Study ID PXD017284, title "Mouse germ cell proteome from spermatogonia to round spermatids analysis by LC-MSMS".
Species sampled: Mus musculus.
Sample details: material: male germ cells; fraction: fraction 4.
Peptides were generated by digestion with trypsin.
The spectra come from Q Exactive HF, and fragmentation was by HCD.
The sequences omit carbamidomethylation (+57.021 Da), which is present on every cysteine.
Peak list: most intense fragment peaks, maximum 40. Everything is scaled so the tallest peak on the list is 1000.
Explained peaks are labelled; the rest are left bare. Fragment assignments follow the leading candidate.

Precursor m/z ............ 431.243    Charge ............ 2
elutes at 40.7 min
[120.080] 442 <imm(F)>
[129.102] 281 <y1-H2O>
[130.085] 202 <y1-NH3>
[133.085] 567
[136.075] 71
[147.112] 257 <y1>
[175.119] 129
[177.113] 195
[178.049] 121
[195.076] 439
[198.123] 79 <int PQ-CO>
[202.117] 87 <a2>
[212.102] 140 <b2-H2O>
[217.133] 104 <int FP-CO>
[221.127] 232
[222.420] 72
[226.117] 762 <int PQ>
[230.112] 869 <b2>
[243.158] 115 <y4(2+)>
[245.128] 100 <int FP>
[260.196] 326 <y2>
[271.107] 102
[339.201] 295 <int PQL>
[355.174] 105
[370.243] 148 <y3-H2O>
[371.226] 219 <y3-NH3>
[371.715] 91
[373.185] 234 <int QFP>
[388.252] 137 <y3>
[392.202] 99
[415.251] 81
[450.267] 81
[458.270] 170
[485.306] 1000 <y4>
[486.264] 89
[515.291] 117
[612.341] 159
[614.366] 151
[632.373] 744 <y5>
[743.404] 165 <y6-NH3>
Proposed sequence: TQFPQLK, very strong
Modifications: none
Calculated monoisotopic mass: 860.4756 Da
Share of listed intensity explained: 69%
Bond coverage: 5 of 6
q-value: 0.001
Source protein: Structural maintenance of chromosomes protein 1B (Smc1b, Q920F6)
Residues: 600-606
Organism: Mus musculus
Observed mass: 860.471 Da
Order not shown by the fragments: T1-Q2